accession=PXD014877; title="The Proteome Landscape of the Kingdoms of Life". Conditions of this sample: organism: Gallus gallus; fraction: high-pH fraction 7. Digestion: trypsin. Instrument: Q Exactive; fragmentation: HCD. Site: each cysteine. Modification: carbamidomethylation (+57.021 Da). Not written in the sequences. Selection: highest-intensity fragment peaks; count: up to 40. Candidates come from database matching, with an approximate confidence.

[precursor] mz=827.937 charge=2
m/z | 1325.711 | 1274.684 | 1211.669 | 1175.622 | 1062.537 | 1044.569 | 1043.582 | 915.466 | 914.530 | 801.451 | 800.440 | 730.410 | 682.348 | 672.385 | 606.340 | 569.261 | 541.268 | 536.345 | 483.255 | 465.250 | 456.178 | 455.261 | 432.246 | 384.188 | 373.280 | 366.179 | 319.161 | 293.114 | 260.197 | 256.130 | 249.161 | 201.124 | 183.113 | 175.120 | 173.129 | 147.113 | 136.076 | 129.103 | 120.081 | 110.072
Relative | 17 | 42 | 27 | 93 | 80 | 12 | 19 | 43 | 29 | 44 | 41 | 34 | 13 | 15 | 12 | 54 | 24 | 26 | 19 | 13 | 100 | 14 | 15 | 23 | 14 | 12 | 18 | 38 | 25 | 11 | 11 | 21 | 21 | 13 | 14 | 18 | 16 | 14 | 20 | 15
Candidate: VTEGGPAEIAGLQIGDK
Estimated confidence: firm
Molecular formula: C71H119N19O26
Explained intensity: 30%
Cleavages seen: 11 of 16
Taxon: Gallus gallus
Measured neutral mass: 1653.859 Da
Residues the ladder does not order: V1-T2, G11-Q13, G15-D16
Annotated peaks: y1-H2O+ = 129.103; y1+ = 147.113; a2+ = 173.129; b2-H2O+ = 183.113; b2+ = 201.124; y3+ = 319.161; y4+ = 432.246; b6+ = 541.268; y12++ = 606.340; y7+ = 730.410; y8+ = 801.451; y9+ = 914.530; y10+ = 1043.582; y12+ = 1211.669; y14+ = 1325.711